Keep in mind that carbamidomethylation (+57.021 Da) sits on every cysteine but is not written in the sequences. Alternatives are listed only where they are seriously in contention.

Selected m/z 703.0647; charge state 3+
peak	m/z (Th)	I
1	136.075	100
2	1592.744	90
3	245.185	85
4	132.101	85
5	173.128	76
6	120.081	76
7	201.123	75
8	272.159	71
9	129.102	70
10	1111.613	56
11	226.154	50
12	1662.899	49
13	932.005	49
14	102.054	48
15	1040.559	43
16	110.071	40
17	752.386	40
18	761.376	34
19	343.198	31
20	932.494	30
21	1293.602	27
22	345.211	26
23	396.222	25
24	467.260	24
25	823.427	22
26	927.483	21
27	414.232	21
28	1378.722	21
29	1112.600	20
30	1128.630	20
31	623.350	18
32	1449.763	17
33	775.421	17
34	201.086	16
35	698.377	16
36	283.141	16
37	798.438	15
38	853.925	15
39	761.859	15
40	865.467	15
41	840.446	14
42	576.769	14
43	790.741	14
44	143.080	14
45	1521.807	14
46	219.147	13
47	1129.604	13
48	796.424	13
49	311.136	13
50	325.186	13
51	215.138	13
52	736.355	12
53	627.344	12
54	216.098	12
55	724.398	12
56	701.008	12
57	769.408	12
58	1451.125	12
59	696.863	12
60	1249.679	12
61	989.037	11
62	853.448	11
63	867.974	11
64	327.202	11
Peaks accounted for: immonium Y at 136.075 | y2 at 245.185 | y1 at 132.101 | a2 at 173.128 | immonium F at 120.081 | b2 at 201.123 | b3 at 272.159 | b12 at 1111.613 | b16 at 1662.899 | b18(2+) at 932.005 | immonium E at 102.054 | b11 at 1040.559 | b4 at 343.198 | b5-H2O at 396.222 | b6-H2O at 467.260 | b10 at 927.483 | b5 at 414.232 | b15(2+) at 775.421 | int. AE at 201.086 | int. YF-CO at 283.141 | b9 at 798.438 | int. AA at 143.080 | int. YF at 311.136 | b4-H2O at 325.186 | int. LAAA at 327.202
Plausible peptides: {"SLAAAAGKQELAKYFLAELL": "almost certain"}
Modifications: none | Formula: C98H159N23O28 | Precursor mass error: -0.1 ppm | Explained intensity: 56% | Source protein: Somatostatin (SST, P61278) | Residues: 38-57 | Neutral mass: 2106.172 Da

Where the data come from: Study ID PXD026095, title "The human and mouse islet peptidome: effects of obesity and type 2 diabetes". The study covers Homo sapiens and Mus musculus. Enzyme: none (no digestion step). The peptides were measured on Q Exactive.